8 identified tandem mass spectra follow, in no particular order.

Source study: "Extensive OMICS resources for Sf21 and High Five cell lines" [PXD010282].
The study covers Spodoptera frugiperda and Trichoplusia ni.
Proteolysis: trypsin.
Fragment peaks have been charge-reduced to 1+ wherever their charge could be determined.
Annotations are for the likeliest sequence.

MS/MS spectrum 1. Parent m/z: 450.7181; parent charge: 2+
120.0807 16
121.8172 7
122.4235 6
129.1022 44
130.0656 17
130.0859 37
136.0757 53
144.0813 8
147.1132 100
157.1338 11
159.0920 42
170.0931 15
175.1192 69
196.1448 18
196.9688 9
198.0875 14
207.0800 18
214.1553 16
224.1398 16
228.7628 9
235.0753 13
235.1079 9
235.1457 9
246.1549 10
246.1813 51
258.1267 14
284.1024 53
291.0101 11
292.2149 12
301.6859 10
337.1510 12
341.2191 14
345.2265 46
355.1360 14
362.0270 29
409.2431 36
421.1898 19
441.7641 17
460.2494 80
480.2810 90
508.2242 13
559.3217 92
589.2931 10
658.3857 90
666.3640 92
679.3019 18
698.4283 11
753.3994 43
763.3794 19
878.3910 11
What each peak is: y1-18 at 129.1022; y1-17 at 130.0859; imm(Y) at 136.0757; y1 at 147.1132; imm(W) at 159.0920; a2 at 207.0800; b2 at 235.0753; y2 at 246.1813; y3 at 409.2431; int. WAY at 421.1898; y4 at 480.2810; int. SWAY at 508.2242; y5 at 666.3640; y6 at 753.3994
Proposed sequence: M(+15.99)SWAYVK, probability 0.99
Matched intensity: 44%; Species: Trichoplusia ni

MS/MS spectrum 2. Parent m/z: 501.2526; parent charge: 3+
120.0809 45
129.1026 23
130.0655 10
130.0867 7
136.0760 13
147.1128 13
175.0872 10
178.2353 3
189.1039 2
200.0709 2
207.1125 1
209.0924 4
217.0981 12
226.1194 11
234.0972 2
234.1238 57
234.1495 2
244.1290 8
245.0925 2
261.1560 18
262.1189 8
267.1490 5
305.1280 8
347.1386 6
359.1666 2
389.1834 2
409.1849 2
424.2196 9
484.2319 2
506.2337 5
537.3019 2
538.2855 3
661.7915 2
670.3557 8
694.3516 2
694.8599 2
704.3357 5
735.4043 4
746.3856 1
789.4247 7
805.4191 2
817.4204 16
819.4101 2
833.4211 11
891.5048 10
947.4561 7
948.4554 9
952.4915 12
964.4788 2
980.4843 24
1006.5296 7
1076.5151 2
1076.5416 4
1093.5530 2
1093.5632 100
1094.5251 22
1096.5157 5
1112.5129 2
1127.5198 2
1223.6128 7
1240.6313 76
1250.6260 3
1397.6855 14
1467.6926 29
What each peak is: imm(F) at 120.0809; y1-18 at 129.1026; y1-17 at 130.0867; imm(Y) at 136.0760; y1 at 147.1128; a2 at 234.1238; y2-17 at 244.1290; b2-17 at 245.0925; y2 at 261.1560; b2 at 262.1189; int. SDR at 359.1666; b3 at 409.1849; y3 at 424.2196; int. FSDR at 506.2337; y4 at 537.3019; y9-18^2+ at 538.2855; y11^2+ at 694.3516; y6 at 735.4043; y7 at 891.5048; y8 at 1006.5296; y9-17 at 1076.5416; y9 at 1093.5632; y10-17 at 1223.6128; y10 at 1240.6313
Proposed sequence: NFFSDRPTLYNK, probability 0.99
Matched intensity: 61%; Species: Trichoplusia ni

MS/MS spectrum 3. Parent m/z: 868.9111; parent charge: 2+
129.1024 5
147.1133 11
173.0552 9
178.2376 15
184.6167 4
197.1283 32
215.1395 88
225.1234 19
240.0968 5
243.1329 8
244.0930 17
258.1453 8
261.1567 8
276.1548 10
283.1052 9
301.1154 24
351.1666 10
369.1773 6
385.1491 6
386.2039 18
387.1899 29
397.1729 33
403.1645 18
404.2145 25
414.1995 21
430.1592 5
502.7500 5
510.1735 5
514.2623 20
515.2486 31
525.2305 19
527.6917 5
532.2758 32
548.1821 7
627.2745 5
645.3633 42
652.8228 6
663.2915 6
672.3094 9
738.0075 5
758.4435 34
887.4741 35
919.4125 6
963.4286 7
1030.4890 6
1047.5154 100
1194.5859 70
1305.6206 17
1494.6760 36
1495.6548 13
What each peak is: y1-18 at 129.1024; y1 at 147.1133; int. GD at 173.0552; a2 at 215.1395; b2-18 at 225.1234; b2 at 243.1329; int. DQ at 244.0930; y2-18 at 258.1453; y2 at 276.1548; int. GDQ at 301.1154; y3-18 at 386.2039; y3-17 at 387.1899; b4-18 at 397.1729; int. C(+57.02)EL at 403.1645; y3 at 404.2145; int. IGDQ at 414.1995; y4-18 at 514.2623; y4-17 at 515.2486; b5-18 at 525.2305; y4 at 532.2758; y5 at 645.3633; y10-18^2+ at 652.8228; b6-18 at 672.3094; y6 at 758.4435; y7 at 887.4741; y8-17 at 1030.4890; y8 at 1047.5154; y9 at 1194.5859; y10-17 at 1305.6206; y12 at 1494.6760
Proposed sequence: EIGDQFC(+57.02)ELLQQEK, probability 0.99
Matched intensity: 83%

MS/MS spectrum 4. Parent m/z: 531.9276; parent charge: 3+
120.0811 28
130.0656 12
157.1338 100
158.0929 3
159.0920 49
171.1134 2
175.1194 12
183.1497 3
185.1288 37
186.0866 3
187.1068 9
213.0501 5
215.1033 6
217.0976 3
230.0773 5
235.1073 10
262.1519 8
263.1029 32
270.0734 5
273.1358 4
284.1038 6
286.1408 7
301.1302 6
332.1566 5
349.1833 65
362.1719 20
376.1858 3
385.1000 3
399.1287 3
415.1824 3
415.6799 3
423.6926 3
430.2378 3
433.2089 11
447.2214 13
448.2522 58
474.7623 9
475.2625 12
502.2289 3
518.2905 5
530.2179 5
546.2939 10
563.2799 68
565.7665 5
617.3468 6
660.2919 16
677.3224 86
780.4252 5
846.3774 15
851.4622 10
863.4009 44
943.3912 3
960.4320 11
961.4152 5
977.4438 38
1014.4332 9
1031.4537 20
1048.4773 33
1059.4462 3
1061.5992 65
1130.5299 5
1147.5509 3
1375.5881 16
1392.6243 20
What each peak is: imm(F) at 120.0811; a2 at 157.1338; y1-17 at 158.0929; imm(W) at 159.0920; int. VA at 171.1134; y1 at 175.1194; b2 at 185.1288; int. AN at 186.0866; int. VS at 187.1068; int. DV at 215.1033; int. ND at 230.0773; int. FD-28 at 235.1073; y2 at 262.1519; int. FD at 263.1029; y5-18^2+ at 273.1358; int. DVA at 286.1408; int. NW at 301.1302; y3-17 at 332.1566; y3 at 349.1833; int. FDV at 362.1719; int. IFD at 376.1858; y7-17^2+ at 423.6926; y4-18 at 430.2378; int. FDVA at 433.2089; b4 at 447.2214; y4 at 448.2522; b5 at 546.2939; y5 at 563.2799; y10-17^2+ at 565.7665; y6-17 at 660.2919; y6 at 677.3224; y7-17 at 846.3774; y7 at 863.4009; y8 at 977.4438; y9-17 at 1031.4537; y9 at 1048.4773; y10-17 at 1130.5299; y10 at 1147.5509; y12-17 at 1392.6243
Proposed sequence: AIFDVANWNDVSSR, probability 0.99
Matched intensity: 80%; Species: Trichoplusia ni

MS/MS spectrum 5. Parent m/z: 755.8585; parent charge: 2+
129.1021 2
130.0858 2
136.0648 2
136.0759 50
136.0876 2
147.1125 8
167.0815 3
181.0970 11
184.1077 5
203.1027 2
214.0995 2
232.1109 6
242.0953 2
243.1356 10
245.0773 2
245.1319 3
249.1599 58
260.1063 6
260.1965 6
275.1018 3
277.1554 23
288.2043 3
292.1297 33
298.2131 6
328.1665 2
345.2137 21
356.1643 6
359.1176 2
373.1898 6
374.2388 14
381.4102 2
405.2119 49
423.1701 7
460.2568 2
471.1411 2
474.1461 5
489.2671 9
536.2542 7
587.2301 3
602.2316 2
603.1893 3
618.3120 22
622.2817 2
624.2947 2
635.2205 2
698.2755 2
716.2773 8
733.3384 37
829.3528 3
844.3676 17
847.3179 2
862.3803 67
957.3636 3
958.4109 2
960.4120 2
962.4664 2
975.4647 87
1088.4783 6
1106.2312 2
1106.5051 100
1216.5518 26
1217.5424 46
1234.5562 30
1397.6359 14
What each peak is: y1-18 at 129.1021; y1-17 at 130.0858; imm(Y) at 136.0759; y1 at 147.1125; int. QM-28 at 232.1109; int. LE at 243.1356; int. ED at 245.0773; int. ML at 245.1319; a2 at 249.1599; int. QM at 260.1063; y2 at 260.1965; b2 at 277.1554; int. YQ at 292.1297; int. EDN at 359.1176; int. QML at 373.1898; y3 at 374.2388; b3 at 405.2119; int. YQM at 423.1701; int. DEDN at 474.1461; y4 at 489.2671; b4 at 536.2542; y5 at 618.3120; y6 at 733.3384; y7-18 at 844.3676; y7 at 862.3803; y8 at 975.4647; y9 at 1106.5051; y10-18 at 1216.5518; y10-17 at 1217.5424; y10 at 1234.5562; y11 at 1397.6359
Proposed sequence: IYQMLEDEDNIK, probability 0.99
Matched intensity: 86%; Species: Trichoplusia ni

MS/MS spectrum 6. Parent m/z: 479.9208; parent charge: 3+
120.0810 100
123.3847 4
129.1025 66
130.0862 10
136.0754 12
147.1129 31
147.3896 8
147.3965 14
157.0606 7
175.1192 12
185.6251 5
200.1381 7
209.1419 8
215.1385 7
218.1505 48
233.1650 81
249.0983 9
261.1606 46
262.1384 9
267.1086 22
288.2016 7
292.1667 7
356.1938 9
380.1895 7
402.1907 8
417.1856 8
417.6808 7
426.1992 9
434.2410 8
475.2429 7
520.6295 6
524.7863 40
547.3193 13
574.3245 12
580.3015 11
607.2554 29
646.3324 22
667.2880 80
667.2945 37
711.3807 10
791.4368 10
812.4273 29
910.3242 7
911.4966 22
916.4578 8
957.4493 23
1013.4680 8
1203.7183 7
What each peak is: imm(F) at 120.0810; y1-18 at 129.1025; y1-17 at 130.0862; y1 at 147.1129; a2 at 233.1650; int. EH-18 at 249.0983; b2 at 261.1606; y2 at 262.1384; int. EH at 267.1086; y6^2+ at 356.1938; int. HVTH at 475.2429; y9^2+ at 524.7863; y5 at 574.3245; b10-17^2+ at 580.3015; b11^2+ at 646.3324; y6 at 711.3807; y7 at 812.4273; y8 at 911.4966
Proposed sequence: FLEHVTHAQIDK, probability 0.99
Matched intensity: 56%

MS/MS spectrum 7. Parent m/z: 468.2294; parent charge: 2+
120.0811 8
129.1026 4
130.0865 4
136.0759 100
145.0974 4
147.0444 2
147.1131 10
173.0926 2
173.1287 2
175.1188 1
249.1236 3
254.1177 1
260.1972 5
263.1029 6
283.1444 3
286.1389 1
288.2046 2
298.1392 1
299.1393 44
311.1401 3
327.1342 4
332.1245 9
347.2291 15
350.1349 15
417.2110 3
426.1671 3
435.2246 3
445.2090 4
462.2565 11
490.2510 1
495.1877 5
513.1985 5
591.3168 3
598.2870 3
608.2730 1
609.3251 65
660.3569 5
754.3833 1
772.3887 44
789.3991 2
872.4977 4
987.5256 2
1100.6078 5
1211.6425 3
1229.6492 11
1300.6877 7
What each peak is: imm(F) at 120.0811; y1-18 at 129.1026; y1-17 at 130.0865; imm(Y) at 136.0759; y1 at 147.1131; y2 at 260.1972; int. FD at 263.1029; int. YF-28 at 283.1444; a2 at 299.1393; int. YF at 311.1401; b2 at 327.1342; int. FDS-18 at 332.1245; y3 at 347.2291; int. FDS at 350.1349; int. YFD at 426.1671; y4 at 462.2565; int. YFDS at 513.1985; y5-18 at 591.3168; y5 at 609.3251; y6-18 at 754.3833; y6 at 772.3887
Proposed sequence: YYFDSIK, probability 0.99
Matched intensity: 82%

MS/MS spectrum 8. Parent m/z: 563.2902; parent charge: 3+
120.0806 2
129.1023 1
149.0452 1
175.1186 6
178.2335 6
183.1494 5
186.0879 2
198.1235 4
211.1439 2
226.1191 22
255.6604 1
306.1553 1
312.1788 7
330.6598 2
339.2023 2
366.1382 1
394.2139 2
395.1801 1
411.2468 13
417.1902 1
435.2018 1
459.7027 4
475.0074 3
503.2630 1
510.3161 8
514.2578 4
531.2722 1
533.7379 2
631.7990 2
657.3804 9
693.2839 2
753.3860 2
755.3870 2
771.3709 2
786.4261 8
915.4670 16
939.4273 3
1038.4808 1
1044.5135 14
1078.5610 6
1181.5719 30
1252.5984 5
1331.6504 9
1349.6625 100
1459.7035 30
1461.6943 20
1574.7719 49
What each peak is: imm(F) at 120.0806; y1 at 175.1186; a2 at 183.1494; int. PQ-28 at 198.1235; b2 at 211.1439; int. PQ at 226.1191; y4^2+ at 255.6604; int. PAH at 306.1553; y2 at 312.1788; b3 at 339.2023; y3 at 411.2468; int. PAHE at 435.2018; y4 at 510.3161; y5 at 657.3804; int. PAHEEE at 693.2839; b7-18 at 755.3870; y6 at 786.4261; y7 at 915.4670; y8 at 1044.5135; y9 at 1181.5719; y10 at 1252.5984; y11-18 at 1331.6504; y11 at 1349.6625; y12-18 at 1459.7035; y13 at 1574.7719
Proposed sequence: LPQPAHEEEFVVHR, probability 0.99
Matched intensity: 83%; Species: Trichoplusia ni